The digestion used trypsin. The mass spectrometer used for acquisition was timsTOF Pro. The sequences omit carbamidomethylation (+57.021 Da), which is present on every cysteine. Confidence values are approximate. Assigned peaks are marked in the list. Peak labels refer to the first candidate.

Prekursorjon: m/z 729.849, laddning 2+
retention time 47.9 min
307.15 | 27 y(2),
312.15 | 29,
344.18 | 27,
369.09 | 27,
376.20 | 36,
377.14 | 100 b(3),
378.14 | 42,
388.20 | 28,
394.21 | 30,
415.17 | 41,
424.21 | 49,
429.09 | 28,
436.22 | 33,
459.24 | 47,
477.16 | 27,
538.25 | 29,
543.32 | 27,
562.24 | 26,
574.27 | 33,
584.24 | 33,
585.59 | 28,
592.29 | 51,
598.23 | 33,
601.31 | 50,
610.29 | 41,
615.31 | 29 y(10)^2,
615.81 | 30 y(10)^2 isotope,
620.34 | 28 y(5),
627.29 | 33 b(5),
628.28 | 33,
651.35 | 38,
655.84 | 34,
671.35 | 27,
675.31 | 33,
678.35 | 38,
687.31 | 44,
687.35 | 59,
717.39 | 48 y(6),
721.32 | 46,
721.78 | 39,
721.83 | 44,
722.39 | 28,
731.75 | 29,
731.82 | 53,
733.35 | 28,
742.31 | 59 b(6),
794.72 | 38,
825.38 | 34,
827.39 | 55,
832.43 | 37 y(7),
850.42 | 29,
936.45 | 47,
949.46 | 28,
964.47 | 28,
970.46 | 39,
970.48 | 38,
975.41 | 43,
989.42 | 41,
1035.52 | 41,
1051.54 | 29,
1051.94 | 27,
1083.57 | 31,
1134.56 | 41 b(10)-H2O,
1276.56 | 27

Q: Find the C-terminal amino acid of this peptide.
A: The residue is lysine (K).

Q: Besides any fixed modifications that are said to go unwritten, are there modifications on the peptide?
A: No, nothing to report.

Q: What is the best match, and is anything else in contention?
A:
1. NDFLHDPLSLCK: 99%